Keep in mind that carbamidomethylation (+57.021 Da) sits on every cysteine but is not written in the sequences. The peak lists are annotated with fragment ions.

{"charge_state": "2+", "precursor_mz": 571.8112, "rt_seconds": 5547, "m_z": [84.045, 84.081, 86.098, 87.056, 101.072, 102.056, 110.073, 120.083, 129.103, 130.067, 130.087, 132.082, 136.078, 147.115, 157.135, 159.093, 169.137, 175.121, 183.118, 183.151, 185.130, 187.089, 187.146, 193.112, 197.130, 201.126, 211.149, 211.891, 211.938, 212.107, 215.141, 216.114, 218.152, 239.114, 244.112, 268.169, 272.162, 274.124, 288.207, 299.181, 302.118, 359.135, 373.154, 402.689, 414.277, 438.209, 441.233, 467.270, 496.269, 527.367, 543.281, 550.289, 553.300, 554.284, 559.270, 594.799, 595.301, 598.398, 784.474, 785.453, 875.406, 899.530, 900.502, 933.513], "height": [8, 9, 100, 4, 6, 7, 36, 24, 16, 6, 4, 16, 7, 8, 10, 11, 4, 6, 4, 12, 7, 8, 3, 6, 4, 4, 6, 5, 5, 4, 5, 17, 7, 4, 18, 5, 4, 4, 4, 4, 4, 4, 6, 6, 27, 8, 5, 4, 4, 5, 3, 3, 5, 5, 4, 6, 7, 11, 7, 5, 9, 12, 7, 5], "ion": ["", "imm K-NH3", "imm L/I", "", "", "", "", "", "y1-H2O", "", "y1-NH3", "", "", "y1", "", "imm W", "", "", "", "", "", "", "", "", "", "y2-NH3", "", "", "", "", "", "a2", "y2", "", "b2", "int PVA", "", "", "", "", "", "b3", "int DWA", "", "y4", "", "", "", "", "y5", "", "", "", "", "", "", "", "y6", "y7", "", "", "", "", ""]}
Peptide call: GWDWALPVAK
How sure: 99%
Precursor mass error: +13.8 ppm | Backbone bonds with an ion: 7 of 9 | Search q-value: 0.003 | Species: Homo sapiens | Measured neutral mass: 1141.608 Da | Specificity: one end was not made by the enzyme

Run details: The sample comes from Homo sapiens. Sample conditions: strain: HK-2; material: cells; treatment: sodium oxalate. The enzyme used for digestion was trypsin. Which instrument and fragmentation? Q Exactive and HCD.